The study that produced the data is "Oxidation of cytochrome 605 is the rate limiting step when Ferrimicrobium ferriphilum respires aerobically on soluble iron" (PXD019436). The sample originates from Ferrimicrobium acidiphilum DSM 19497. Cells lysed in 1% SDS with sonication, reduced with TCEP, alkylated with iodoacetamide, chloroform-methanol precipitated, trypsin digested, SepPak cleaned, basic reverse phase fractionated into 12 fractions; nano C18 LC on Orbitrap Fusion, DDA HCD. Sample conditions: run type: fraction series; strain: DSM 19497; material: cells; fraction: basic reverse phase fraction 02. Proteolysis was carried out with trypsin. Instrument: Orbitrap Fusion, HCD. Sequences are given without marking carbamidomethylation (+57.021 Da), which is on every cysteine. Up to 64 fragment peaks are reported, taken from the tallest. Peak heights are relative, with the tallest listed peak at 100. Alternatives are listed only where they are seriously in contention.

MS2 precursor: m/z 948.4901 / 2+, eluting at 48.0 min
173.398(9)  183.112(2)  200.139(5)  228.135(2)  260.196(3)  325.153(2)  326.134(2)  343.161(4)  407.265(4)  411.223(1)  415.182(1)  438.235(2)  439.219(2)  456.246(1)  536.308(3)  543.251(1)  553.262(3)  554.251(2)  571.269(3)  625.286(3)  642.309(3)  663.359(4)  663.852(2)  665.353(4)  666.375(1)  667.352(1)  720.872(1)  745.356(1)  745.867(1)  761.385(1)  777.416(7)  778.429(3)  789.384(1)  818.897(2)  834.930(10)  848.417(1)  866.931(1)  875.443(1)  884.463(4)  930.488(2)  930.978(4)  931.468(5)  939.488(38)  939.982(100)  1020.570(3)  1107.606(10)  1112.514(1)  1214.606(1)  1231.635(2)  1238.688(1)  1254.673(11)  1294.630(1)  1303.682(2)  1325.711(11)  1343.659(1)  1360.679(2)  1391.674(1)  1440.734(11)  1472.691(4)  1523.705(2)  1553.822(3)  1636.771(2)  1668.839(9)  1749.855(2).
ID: QVDLDAFSNKIEEFLK
Probability: 99%
Formula: C86H134N20O28
Mass error: -1.1 ppm
Share of listed intensity explained: 88%
Cleavages seen: 14 of 15
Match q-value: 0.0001
Measured neutral mass: 1894.966 Da
Assigned peaks: {"200.139": "a2", "228.135": "b2", "260.196": "y2", "325.153": "b3-H2O", "326.134": "b3-NH3", "343.161": "b3", "407.265": "y3", "415.182": "int. DLDA", "438.235": "b4-H2O", "439.219": "b4-NH3", "456.246": "b4", "536.308": "y4", "553.262": "b5-H2O", "554.251": "b5-NH3", "571.269": "b5", "625.286": "b6-NH3", "642.309": "b6", "663.359": "y11^2+", "665.353": "y5", "720.872": "y12^2+", "745.356": "b13^2+", "761.385": "a7", "777.416": "y13^2+", "778.429": "y6", "789.384": "b7", "818.897": "b14^2+", "834.930": "y14^2+", "866.931": "b15-NH3^2+", "875.443": "b15^2+", "884.463": "y15^2+", "939.488": "precursor-H2O^2+", "939.982": "precursor-NH3^2+", "1020.570": "y8", "1107.606": "y9", "1214.606": "b11-NH3", "1231.635": "b11", "1254.673": "y10", "1325.711": "y11", "1343.659": "b12-NH3", "1360.679": "b12", "1440.734": "y12", "1472.691": "b13-NH3", "1553.822": "y13", "1636.771": "b14", "1668.839": "y14", "1749.855": "b15"}